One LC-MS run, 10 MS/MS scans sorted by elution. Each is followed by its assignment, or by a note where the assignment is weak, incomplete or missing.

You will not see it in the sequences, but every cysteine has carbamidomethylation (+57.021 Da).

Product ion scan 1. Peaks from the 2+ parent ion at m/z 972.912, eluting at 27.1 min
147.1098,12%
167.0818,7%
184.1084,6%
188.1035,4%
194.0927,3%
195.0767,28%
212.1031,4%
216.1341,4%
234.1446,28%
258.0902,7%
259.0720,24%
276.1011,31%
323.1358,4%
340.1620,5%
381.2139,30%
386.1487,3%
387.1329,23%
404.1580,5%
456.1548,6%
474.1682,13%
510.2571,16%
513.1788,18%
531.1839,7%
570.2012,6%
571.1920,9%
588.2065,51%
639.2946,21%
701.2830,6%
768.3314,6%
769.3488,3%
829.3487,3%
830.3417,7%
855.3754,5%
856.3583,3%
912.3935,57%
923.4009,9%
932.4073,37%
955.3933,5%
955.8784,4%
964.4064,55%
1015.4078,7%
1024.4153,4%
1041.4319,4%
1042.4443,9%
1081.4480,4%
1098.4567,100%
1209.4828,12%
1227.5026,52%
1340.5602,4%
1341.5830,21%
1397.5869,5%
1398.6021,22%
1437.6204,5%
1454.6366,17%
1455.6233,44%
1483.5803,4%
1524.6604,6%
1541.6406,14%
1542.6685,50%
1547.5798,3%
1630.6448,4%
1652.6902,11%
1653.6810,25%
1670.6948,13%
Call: QM(ox)QSGGLEGEGSEEEFSK, confident, 99%
Matched intensity: 65% | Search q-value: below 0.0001 | Residues whose order the peaks leave open: Q1-M2, S17-K18
Fragment annotation: b2-CH4SO at 212.1031, y2-H2O at 216.1341, y2 at 234.1446, b2-H2O at 258.0902, b2-NH3 at 259.0720, b2 at 276.1011, b3-CH4SO at 340.1620, y3 at 381.2139, b3-H2O at 386.1487, b3-NH3 at 387.1329, b3 at 404.1580, b4-NH3 at 474.1682, y4 at 510.2571, b5-NH3 at 531.1839, b6-NH3 at 588.2065, y5 at 639.2946, b7-NH3 at 701.2830, y6 at 768.3314, b8-H2O at 829.3487, b8-NH3 at 830.3417, y7 at 855.3754, y8 at 912.3935, precursor-NH3^2+ at 964.4064, b10-H2O at 1015.4078, y9-NH3 at 1024.4153, y9 at 1041.4319, y10-NH3 at 1081.4480, y10 at 1098.4567, y11-H2O at 1209.4828, y11 at 1227.5026, y12 at 1340.5602, y13 at 1397.5869, y14-NH3 at 1437.6204, y14 at 1454.6366, y15-NH3 at 1524.6604, y15 at 1541.6406, b15-NH3 at 1547.5798, y16-NH3 at 1652.6902

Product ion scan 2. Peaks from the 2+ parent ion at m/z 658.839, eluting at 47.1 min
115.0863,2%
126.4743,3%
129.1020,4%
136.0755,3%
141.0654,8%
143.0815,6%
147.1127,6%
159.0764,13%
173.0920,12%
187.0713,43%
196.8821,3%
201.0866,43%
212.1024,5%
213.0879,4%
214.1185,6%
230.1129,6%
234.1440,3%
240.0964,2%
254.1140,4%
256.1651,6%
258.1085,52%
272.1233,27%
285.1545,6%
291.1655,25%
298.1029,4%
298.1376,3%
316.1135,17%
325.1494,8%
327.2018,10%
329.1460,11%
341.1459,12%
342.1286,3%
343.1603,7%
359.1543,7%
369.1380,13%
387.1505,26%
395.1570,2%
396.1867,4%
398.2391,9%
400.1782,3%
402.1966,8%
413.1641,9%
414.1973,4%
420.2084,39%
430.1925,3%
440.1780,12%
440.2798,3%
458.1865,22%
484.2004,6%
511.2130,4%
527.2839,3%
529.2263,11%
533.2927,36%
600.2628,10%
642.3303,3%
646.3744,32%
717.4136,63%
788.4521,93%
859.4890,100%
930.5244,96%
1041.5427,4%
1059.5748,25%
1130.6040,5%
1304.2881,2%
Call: ADAEAAAALIEGSK, confident, 99%
Matched intensity: 89% | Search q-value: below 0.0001 | Residues whose order the peaks leave open: A1-D2
Fragment annotation: internal AA-CO at 115.0863, y1-H2O at 129.1020, internal AA at 143.0815, y1 at 147.1127, a2 at 159.0764, internal AE-CO at 173.0920, b2 at 187.0713, internal AE at 201.0866, internal AAA at 214.1185, a3 at 230.1129, y2 at 234.1440, b3-H2O at 240.0964, internal AEA-H2O at 254.1140, internal AAL at 256.1651, b3 at 258.1085, internal AEA at 272.1233, internal AAAA at 285.1545, y3 at 291.1655, internal DAE-H2O at 298.1029, internal DAE at 316.1135, internal AAAL at 327.2018, internal AEAA at 343.1603, a4 at 359.1543, b4-H2O at 369.1380, b4 at 387.1505, y4-H2O at 402.1966, y4 at 420.2084, a5 at 430.1925, b5-H2O at 440.1780, b5 at 458.1865, b6-H2O at 511.2130, b6 at 529.2263, y5 at 533.2927, b7 at 600.2628, y6 at 646.3744, y7 at 717.4136, y8 at 788.4521, y9 at 859.4890, y10 at 930.5244, y11 at 1059.5748, y12 at 1130.6040

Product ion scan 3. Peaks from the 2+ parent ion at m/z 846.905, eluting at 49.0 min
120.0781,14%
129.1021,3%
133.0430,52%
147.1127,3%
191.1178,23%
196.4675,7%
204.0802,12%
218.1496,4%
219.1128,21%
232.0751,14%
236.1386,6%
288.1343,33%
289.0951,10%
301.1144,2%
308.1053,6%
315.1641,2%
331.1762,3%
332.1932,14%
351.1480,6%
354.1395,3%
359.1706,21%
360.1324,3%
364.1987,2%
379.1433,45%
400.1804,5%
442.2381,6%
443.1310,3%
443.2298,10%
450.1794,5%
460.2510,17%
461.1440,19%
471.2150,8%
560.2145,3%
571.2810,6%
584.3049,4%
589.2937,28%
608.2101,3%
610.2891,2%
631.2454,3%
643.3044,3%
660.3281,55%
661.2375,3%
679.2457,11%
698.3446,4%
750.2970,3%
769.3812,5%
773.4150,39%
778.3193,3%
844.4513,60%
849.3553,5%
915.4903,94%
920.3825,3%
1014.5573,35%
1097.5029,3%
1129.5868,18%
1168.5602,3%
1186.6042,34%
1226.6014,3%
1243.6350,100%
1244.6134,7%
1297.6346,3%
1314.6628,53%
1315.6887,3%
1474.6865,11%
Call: AFCAGGDVAALAEQNAK, confident, 99%
Matched intensity: 82% | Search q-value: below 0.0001 | Residues whose order the peaks leave open: A1-F2
Fragment annotation: y1-H2O at 129.1021, Imm-C(cam) at 133.0430, y1 at 147.1127, a2 at 191.1178, internal CA-CO at 204.0802, y2 at 218.1496, b2 at 219.1128, internal CA at 232.0751, internal CAG at 289.0951, internal AGGD at 301.1144, internal FC at 308.1053, y3-NH3 at 315.1641, y3 at 332.1932, a3 at 351.1480, b3 at 379.1433, y4-H2O at 442.2381, b4 at 450.1794, y4 at 460.2510, y5-H2O at 571.2810, y5 at 589.2937, y6-NH3 at 643.3044, y6 at 660.3281, b7-H2O at 661.2375, b7 at 679.2457, y7 at 773.4150, b8 at 778.3193, y8 at 844.4513, b9 at 849.3553, y9 at 915.4903, y10 at 1014.5573, y11 at 1129.5868, y12 at 1186.6042, y13-NH3 at 1226.6014, y13 at 1243.6350, y14-NH3 at 1297.6346, y14 at 1314.6628, y15 at 1474.6865

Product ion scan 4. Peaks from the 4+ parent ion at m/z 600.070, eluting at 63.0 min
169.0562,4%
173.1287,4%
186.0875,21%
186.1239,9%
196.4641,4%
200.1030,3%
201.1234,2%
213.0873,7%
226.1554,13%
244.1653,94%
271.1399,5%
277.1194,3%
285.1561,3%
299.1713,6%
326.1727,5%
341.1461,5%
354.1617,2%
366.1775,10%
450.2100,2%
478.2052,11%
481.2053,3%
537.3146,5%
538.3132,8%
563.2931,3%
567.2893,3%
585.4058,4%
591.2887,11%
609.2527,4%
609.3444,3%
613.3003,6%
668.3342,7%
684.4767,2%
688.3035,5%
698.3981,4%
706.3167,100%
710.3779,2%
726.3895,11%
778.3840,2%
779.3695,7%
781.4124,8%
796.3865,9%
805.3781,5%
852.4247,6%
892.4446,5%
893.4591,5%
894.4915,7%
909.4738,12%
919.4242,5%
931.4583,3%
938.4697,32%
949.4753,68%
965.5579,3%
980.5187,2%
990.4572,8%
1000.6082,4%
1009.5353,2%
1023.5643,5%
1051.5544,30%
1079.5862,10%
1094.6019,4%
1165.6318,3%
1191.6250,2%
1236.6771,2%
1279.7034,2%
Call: AAQADRLPDLLANVPGADHIDPK, probable, 90%
Matched intensity: 56% | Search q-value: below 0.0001 | Residues whose order the peaks leave open: A1-Q3, A4-R6, P8-D9, L11-V14, G16-D21, P22-K23
Fragment annotation: internal AN at 186.0875, internal AQ at 200.1030, internal PD at 213.0873, y2-H2O at 226.1554, y2 at 244.1653, b3 at 271.1399, internal ANV at 285.1561, internal LAN at 299.1713, internal LPD at 326.1727, internal PGAD at 341.1461, internal DHI at 366.1775, internal PGADH at 478.2052, internal DHID at 481.2053, internal PGADHI at 591.2887, b6 at 613.3003, a7 at 698.3981, b7 at 726.3895, y8 at 852.4247, y9-H2O at 931.4583, b9 at 938.4697, y9 at 949.4753, a10 at 1023.5643, b10 at 1051.5544

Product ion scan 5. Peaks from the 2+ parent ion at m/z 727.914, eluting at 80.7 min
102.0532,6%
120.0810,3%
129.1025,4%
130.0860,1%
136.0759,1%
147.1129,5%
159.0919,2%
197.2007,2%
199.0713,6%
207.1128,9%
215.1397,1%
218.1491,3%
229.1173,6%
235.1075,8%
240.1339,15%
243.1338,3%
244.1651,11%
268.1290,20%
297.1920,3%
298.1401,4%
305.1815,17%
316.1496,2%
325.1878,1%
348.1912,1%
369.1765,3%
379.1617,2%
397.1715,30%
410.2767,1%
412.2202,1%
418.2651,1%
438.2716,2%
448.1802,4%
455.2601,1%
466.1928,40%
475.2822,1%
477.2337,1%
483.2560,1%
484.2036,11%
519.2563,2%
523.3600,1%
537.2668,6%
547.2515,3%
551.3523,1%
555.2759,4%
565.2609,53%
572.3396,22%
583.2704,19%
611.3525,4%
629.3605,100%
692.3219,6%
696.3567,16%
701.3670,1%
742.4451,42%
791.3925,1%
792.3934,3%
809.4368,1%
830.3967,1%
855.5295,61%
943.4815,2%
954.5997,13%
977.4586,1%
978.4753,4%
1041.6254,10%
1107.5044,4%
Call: QGVESVILGPGISAK, confident, 99%
Matched intensity: 64% | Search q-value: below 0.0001 | Residues whose order the peaks leave open: Q1-E4
Fragment annotation: y1-H2O at 129.1025, y1-NH3 at 130.0860, y1 at 147.1129, y2 at 218.1491, internal VE at 229.1173, b3-NH3 at 268.1290, internal VES-H2O at 298.1401, y3 at 305.1815, internal VES at 316.1496, internal LGPG at 325.1878, b4-NH3 at 397.1715, y4 at 418.2651, y5 at 475.2822, b5-NH3 at 484.2036, y6 at 572.3396, b6-NH3 at 583.2704, y7-H2O at 611.3525, y7 at 629.3605, b7-NH3 at 696.3567, y8 at 742.4451, b8-NH3 at 809.4368, y9 at 855.5295, y10 at 954.5997, y11 at 1041.6254
Probably co-isolated: SFIEWVGEFDPK/2 at m/z 727.35, with b2 at 235.1075, y2 at 244.1651, b3 at 348.1912, b4 at 477.2337, y6 at 692.3219, y7 at 791.3925

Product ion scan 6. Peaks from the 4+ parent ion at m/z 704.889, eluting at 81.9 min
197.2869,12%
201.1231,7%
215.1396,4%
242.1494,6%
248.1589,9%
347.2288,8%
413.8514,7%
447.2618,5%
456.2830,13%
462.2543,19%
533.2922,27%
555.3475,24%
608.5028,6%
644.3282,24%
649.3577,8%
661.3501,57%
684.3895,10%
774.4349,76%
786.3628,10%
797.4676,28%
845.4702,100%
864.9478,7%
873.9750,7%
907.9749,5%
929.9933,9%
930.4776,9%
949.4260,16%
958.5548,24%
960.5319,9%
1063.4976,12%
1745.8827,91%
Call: LDKVVEIYNKDIEGEIIALQADVTK, confident, 99%
Matched intensity: 85% | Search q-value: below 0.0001 | Residues whose order the peaks leave open: L1-V4, N9-E15, T24-K25
Fragment annotation: a2 at 201.1231, internal LQ at 242.1494, y2 at 248.1589, y3 at 347.2288, b4 at 456.2830, y4 at 462.2543, y5 at 533.2922, b5 at 555.3475, y6-NH3 at 644.3282, y6 at 661.3501, b6 at 684.3895, y7 at 774.4349, b7 at 797.4676, y8 at 845.4702, b15-NH3^2+ at 864.9478, b16^2+ at 929.9933, y9 at 958.5548, b8 at 960.5319, b15 at 1745.8827

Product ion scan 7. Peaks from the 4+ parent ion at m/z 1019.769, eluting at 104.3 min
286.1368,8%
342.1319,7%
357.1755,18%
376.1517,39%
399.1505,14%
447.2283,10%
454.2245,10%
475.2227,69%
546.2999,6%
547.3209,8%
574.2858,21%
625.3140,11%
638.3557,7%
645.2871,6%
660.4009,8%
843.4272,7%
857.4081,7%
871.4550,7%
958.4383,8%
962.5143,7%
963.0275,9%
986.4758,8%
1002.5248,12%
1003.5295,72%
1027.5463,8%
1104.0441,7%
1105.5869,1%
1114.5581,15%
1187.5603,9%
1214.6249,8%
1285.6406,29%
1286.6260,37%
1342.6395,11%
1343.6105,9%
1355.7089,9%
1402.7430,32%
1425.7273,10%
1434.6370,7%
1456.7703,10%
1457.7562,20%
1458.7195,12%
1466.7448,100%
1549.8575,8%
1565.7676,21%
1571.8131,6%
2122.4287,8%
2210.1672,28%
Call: IDVGYTAHPTMVGPDELAGVEGPLSITAAVKDFVFTTEK, probable, 90%
Matched intensity: 11% | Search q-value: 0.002 | Residues whose order the peaks leave open: I1-H8, P9-G13, P14-E21, G22-I26, A28-V30, F33-V34, F35-K39
Fragment annotation: y5 at 625.3140, b8 at 857.4081, y7 at 871.4550, y18^2+ at 962.5143, y8 at 986.4758, y9 at 1114.5581, b13 at 1342.6395, y12 at 1355.7089, y13 at 1456.7703
Probably co-isolated: DM(ox)IVVPEM(ox)IGSVIGIYSGK/2 at m/z 1020.52, with b3 at 376.1517, y4 at 454.2245, b5 at 574.2858, y14 at 1466.7448

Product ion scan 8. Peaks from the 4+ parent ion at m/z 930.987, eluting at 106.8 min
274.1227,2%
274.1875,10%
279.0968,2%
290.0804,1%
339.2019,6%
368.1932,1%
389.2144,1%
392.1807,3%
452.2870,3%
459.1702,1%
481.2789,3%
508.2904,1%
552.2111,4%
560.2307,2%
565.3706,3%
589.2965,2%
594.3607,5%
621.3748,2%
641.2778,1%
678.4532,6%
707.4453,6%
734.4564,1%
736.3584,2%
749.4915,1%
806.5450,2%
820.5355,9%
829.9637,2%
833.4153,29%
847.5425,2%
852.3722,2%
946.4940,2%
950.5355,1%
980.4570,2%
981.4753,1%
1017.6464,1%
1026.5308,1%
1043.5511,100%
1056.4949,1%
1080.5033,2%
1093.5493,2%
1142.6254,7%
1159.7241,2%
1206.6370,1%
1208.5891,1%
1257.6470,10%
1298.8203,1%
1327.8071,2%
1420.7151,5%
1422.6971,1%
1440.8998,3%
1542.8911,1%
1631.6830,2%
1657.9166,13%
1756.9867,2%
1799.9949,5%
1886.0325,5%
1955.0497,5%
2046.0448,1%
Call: AAPQILLLKPNPAIEDDVECLYDVPLPFAEDVR, confident, 99%
Matched intensity: 80% | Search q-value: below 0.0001 | Residues whose order the peaks leave open: A1-Q4, K9-N11, P12-A13, E15-D17, V18-L21, A29-E30, V32-R33
Fragment annotation: internal CL at 274.1227, y2 at 274.1875, internal YD at 279.0968, internal EC at 290.0804, internal PQI at 339.2019, b4 at 368.1932, y3 at 389.2144, internal LYD at 392.1807, internal PQIL at 452.2870, internal EDDV at 459.1702, b5 at 481.2789, internal CLYD at 552.2111, internal PQILL at 565.3706, y5 at 589.2965, b6 at 594.3607, internal PAIEDD at 641.2778, internal PQILLL at 678.4532, b7 at 707.4453, y6 at 736.3584, b8 at 820.5355, y7 at 833.4153, y8 at 946.4940, y9-NH3 at 1026.5308, y9 at 1043.5511, y10 at 1142.6254, b11 at 1159.7241, y11 at 1257.6470, b13 at 1327.8071, y12 at 1420.7151, b14 at 1440.8998, b17 at 1799.9949

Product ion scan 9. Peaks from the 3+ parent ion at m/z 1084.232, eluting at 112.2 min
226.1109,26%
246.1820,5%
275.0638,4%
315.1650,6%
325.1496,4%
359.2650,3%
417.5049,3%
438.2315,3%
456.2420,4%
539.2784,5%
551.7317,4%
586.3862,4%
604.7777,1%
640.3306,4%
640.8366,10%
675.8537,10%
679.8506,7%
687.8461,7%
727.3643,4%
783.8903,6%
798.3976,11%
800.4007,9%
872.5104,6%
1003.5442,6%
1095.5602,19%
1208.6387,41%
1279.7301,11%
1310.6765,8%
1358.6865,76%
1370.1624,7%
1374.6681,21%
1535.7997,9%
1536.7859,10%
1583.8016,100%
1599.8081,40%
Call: EGGVLGDVAPTVLAAM(ox)GLPQPEEMTGQNLLVK, possible, 50%; EGGVLGDVAPTVLAAMGLPQPEEM(ox)TGQNLLVK, unlikely, 35%
Localization is not certain.
Fragment annotation (best match): y2 at 246.1820, b4-H2O at 325.1496, y3 at 359.2650, b5-H2O at 438.2315, b5 at 456.2420, y5 at 586.3862, y12^2+ at 679.8506, b8 at 727.3643, y14-NH3^2+ at 783.8903, b9 at 798.3976, y8 at 872.5104, y9 at 1003.5442, b12 at 1095.5602, b13 at 1208.6387, y12 at 1358.6865, b17-H2O at 1536.7859, y14 at 1583.8016

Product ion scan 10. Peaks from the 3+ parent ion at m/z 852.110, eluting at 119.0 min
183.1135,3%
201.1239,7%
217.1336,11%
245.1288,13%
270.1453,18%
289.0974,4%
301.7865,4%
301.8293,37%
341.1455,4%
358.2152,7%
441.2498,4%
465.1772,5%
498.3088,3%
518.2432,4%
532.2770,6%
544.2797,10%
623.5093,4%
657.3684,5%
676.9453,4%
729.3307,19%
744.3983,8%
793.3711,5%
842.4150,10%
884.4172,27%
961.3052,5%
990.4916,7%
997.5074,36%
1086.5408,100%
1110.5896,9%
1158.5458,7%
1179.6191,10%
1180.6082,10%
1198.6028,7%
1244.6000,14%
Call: (pyro)-QAASGNKPFILSLSAPFICQFFK, probable, 90%
Matched intensity: 68% | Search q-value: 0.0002 | Residues whose order the peaks leave open: Q1-S4, G5-F9, S12-L13, S14-A15, P16-F17, C19-Q20, F21-K23
Fragment annotation: internal LS-H2O at 183.1135, internal LS at 201.1239, internal PF-CO at 217.1336, internal PF at 245.1288, internal CQ at 289.0974, b4 at 341.1455, y3 at 441.2498, internal PFIC at 518.2432, y5 at 729.3307, internal PFICQF at 793.3711, y6 at 842.4150, b9 at 884.4172, b10 at 997.5074, y8 at 1086.5408, b11 at 1110.5896, b12-H2O at 1179.6191, b12-NH3 at 1180.6082, y10 at 1244.6000

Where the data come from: The biological source of the sample is Sordaria macrospora. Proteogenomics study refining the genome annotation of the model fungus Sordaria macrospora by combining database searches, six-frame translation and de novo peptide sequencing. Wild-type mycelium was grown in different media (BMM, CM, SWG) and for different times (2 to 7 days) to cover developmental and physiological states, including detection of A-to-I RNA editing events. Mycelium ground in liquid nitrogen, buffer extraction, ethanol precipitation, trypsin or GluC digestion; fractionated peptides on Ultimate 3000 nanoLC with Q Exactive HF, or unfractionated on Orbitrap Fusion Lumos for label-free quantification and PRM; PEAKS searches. The digestion used trypsin.